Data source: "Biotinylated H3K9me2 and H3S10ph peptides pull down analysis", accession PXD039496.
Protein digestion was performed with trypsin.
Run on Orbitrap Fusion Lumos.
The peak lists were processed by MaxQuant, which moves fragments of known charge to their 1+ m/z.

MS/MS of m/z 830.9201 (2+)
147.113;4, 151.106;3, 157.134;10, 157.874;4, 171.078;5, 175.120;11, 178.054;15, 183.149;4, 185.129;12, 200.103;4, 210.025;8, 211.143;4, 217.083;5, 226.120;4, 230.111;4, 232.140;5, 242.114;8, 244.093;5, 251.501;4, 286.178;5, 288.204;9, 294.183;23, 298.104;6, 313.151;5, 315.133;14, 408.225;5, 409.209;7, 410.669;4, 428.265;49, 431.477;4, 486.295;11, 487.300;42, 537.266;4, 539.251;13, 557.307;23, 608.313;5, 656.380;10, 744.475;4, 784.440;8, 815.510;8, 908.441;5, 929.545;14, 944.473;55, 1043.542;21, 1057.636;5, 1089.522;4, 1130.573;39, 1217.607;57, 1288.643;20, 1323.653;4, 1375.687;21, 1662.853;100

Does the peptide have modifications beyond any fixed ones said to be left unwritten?
Yes, carbamidomethylation on C9.

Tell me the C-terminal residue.
Arginine, symbol R.

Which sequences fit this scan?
{"ALTSASSVC[+57.0215]QVEPVGR": "near certain"}

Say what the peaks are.
175.120 is y1 | 232.140 is y2 | 428.265 is y4 | 557.307 is y5 | 656.380 is y6 | 784.440 is y7 | 944.473 is y8 | 1043.542 is y9 | 1130.573 is y10 | 1217.607 is y11 | 1288.643 is y12 | 1375.687 is y13 | 185.129 is b2 | 286.178 is b3 | 157.134 is a2